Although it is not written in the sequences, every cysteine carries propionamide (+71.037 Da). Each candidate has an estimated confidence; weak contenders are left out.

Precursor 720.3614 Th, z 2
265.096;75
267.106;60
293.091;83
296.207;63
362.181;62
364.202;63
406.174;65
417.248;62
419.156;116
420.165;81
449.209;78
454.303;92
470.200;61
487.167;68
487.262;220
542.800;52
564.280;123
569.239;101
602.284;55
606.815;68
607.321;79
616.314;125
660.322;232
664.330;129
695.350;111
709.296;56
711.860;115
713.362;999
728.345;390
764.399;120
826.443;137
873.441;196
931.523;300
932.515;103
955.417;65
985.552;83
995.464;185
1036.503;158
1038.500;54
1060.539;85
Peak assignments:
- b2+, 267.106
- b3-H2O+, 362.181
- y6+, 660.322
- prec-NH3++, 711.860
- y9+, 1060.539
Peptide call: EHICLLPDDVSK
ID confidence: 0.90
Other possibilities: none found
Chemical formula: C62H102N16O21S; Theoretical neutral mass: 1438.7126 Da; Mass error: -3.0 ppm; Intensity explained: 10%; Bond coverage: 3 of 11; Protein's organism: Homo sapiens; Residues the ladder does not order: E1-H2, C4-L6, P7-K12

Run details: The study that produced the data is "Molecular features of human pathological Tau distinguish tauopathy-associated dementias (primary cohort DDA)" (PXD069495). Sample from Homo sapiens. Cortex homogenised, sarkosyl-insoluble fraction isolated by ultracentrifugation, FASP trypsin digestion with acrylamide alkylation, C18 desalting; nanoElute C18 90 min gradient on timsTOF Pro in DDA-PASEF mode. Sample conditions: material: cerebral cortex; clinical group: chronic traumatic encephalopathy; extract: sarkosyl-insoluble fraction. The digestion used trypsin. Instrument used: timsTOF Pro.